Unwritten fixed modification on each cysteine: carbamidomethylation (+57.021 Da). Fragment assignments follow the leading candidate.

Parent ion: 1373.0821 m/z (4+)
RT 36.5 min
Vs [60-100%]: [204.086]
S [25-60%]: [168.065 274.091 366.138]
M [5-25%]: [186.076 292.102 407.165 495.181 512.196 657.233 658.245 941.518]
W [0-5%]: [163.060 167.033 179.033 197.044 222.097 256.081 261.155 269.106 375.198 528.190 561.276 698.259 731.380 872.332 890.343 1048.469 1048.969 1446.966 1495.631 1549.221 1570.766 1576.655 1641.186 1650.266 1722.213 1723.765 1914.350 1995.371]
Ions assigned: none
Rank 1: no confident match

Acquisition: The proteins were cleaved with trypsin. Acquired with HCD fragmentation.